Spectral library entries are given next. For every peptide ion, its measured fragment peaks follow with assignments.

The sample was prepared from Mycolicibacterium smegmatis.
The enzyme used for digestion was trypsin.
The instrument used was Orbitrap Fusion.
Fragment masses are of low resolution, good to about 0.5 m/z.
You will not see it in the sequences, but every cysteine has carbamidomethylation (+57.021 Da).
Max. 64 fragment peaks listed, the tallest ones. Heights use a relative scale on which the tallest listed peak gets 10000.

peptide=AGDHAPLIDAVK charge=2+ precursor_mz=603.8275
(129.08, 4849) [b2]
(130.03, 6714)
(147.18, 6860) [y1]
(157.06, 1655)
(159.05, 1353)
(173.06, 2269)
(175.23, 5991)
(183.10, 1180)
(185.09, 1210)
(187.13, 3855)
(203.10, 2959)
(209.16, 2415)
(225.17, 1611)
(244.18, 1119) [b3]
(246.20, 3391) [y2]
(248.96, 1229)
(253.14, 1357)
(273.12, 1378)
(297.99, 1777)
(300.09, 1222)
(302.25, 1061)
(314.47, 1693)
(317.31, 4724) [y3]
(318.20, 2991)
(353.16, 5957)
(369.10, 1226)
(374.20, 1522)
(381.20, 4268) [b4]
(397.15, 2725)
(424.24, 4734) [a5]
(432.42, 4543) [y4]
(439.21, 3164)
(445.64, 3740)
(452.32, 10000) [b5]
(474.28, 2437)
(482.22, 3638) [y9++]
(499.03, 1550)
(508.06, 1564)
(510.21, 3423)
(545.38, 3286) [y5]
(549.17, 1396) [b6]
(581.35, 1730)
(594.87, 1968) [precursor-H2O++]
(595.50, 1479)
(609.38, 1385)
(611.27, 1412)
(661.33, 1307)
(662.41, 1438) [b7]
(717.42, 1162)
(746.41, 1108)
(755.47, 9404) [y7]
(756.41, 2294) [y7 iso1]
(775.03, 2223)
(789.36, 3555)
(790.36, 1576)
(826.54, 3655) [y8]
(890.54, 1541) [b9]
(891.46, 2445)
(941.21, 1223)
(961.62, 2566) [b10]
(962.62, 1309) [b10 iso1]
(1003.53, 2450)
(1004.71, 1299)
(1077.76, 1079)
Reliability: 99%

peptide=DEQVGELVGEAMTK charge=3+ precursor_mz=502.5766
(120.22, 814)
(129.13, 2151) [y1-H2O]
(130.11, 1384)
(136.14, 1864)
(147.15, 1549) [y1]
(155.08, 556)
(157.07, 1642)
(159.10, 1302)
(171.08, 833)
(175.10, 1726)
(181.05, 584)
(183.19, 762)
(185.14, 1521)
(187.09, 3027) [b3++]
(189.07, 670)
(199.09, 701)
(200.13, 840)
(201.15, 1095)
(203.09, 515)
(213.18, 549)
(215.18, 588)
(217.09, 2629) [a2]
(228.12, 748)
(229.16, 563)
(230.15, 968) [y2-H2O]
(233.15, 699)
(240.18, 605)
(245.14, 1837) [b2]
(248.19, 3196) [y2]
(249.23, 613)
(258.11, 3516)
(286.14, 1467)
(288.15, 966)
(300.17, 1307)
(302.16, 833)
(313.18, 746)
(314.13, 790)
(355.13, 927) [b3-H2O]
(373.22, 3645) [b3]
(379.22, 1926) [y3]
(390.26, 648)
(397.17, 1049)
(415.15, 903)
(432.24, 664) [y4-H2O]
(441.21, 668)
(450.30, 2385) [y4]
(472.26, 1847) [b4]
(473.26, 858)
(490.23, 696)
(512.15, 658) [b5-NH3]
(529.23, 923) [b5]
(579.29, 1294) [y5]
(618.33, 811) [y6-H2O]
(631.41, 671) [y12++]
(636.34, 10000) [y6]
(637.30, 2710) [y6 iso1]
(640.28, 626) [b6-H2O]
(641.22, 591)
(658.29, 1826) [b6]
(659.37, 685) [b6 iso1]
(735.43, 2484) [y7]
(736.39, 881) [y7 iso1]
(779.35, 637)
(876.45, 879)
Reliability: 99%